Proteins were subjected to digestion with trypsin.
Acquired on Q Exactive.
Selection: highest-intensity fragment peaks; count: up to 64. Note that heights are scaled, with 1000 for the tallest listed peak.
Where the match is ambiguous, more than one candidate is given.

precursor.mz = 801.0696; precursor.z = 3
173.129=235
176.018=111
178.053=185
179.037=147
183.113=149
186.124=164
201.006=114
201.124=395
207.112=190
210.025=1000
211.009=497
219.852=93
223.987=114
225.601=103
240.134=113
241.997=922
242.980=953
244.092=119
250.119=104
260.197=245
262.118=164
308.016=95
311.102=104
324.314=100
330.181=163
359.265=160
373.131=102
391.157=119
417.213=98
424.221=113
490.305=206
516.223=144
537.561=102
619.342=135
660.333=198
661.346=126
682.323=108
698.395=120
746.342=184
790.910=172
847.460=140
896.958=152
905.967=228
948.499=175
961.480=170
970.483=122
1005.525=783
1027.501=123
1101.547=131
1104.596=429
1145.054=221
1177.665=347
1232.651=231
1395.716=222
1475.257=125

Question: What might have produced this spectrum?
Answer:
  ISFNEETGKYQVGTEVEMVIK [0.99]

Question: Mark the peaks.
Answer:
173.129 a2
183.113 b2-H2O
201.124 b2
260.197 y2
330.181 b3-H2O
359.265 y3
490.305 y4
619.342 y5
790.910 y14++
847.460 y7
896.958 y16-H2O++
905.967 y16++
948.499 y8
961.480 y17-H2O++
970.483 y17++
1005.525 y9
1027.501 y18++
1104.596 y10
1232.651 y11
1395.716 y12

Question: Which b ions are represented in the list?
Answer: b2.

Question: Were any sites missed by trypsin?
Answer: Number missed: 1, directly after K9.